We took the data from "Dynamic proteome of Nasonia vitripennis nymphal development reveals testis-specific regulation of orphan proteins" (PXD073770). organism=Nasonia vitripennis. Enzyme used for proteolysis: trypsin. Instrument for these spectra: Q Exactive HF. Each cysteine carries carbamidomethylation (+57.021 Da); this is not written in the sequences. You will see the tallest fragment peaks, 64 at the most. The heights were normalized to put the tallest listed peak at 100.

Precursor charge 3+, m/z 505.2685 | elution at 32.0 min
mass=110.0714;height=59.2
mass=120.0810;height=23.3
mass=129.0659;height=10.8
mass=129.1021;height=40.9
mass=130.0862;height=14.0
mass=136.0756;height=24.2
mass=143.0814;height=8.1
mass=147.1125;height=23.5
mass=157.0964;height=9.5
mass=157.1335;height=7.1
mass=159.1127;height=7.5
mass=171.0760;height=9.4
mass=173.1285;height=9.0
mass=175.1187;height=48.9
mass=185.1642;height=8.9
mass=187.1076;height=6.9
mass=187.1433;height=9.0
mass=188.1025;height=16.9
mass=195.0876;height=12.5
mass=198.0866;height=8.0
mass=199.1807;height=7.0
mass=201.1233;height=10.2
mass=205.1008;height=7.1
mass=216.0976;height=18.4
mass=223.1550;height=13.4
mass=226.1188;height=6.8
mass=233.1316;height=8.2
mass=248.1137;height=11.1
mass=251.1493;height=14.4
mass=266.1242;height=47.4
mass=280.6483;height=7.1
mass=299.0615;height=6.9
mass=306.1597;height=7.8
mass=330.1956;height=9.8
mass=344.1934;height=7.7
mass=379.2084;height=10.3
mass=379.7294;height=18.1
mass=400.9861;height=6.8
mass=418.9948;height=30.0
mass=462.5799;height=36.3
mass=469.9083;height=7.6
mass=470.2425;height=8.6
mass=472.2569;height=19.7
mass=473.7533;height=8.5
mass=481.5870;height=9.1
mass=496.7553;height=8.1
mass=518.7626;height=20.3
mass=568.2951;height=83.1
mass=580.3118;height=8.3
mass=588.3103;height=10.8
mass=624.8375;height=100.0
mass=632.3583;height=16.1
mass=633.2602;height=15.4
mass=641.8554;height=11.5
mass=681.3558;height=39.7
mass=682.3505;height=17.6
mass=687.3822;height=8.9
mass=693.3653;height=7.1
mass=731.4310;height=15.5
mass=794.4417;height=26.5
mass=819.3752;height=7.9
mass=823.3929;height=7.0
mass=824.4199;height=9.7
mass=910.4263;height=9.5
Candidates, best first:
- AGHLVTVFERNDR	confident
Molecular formula: C65H104N22O20
Mass error: +2.6 ppm
Bonds covered: 7 of 12
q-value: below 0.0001
Observed mass: 1512.784 Da
Residues whose order the peaks leave open: T6-E9, R10-D12
Peak annotations: imm. H 110.0714 | imm. F 120.0810 | b2 129.0659 | y1 175.1187 | b3-18 248.1137 | b3 266.1242 | y4(2+) 280.6483 | b4 379.2084 | y11(3+) 462.5799 | y12(3+) 481.5870 | y8(2+) 518.7626 | y9(2+) 568.2951 | y10(2+) 624.8375 | y11(2+) 693.3653 | y6-17 819.3752